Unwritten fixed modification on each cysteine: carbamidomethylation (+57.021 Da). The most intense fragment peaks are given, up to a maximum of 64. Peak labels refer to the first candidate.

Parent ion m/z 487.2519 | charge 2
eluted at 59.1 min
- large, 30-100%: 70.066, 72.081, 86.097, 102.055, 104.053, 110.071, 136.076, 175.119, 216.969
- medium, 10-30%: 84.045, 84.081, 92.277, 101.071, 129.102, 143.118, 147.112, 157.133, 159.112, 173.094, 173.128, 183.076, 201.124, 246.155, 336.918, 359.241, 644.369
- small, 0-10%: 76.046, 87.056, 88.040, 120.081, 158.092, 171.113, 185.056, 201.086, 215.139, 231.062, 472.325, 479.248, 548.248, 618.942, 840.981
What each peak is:
y1+ 175.119
y2+ 246.155
y3+ 359.241
y4+ 472.325
y6+ 644.369
b2+ 201.086
y1-NH3+ 158.092
b2-H2O+ 183.076
a1+ 102.055
a2+ 173.094
imm. E-H2O 84.045
imm. L/I 86.097
imm. D 88.040
Best candidate: EAEGDLIAR
Posterior probability: 99%
Modifications: none
Elemental formula: C40H68N12O16
Calculated monoisotopic mass: 972.4876 Da
Precursor mass error: +1.7 ppm
Bond coverage: 6 of 8
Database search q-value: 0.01
Order not shown by the fragments: E1-A2, G4-D5

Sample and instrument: The sample: organism: Thalassiosira pseudonana; strain: CCMP1335; material: whole cells; treatment: zinc added (no cobalt); time: log phase; medium: EDTA-buffered trace metal seawater medium. Proteins were proteolysed with trypsin. Data acquired on Q Exactive.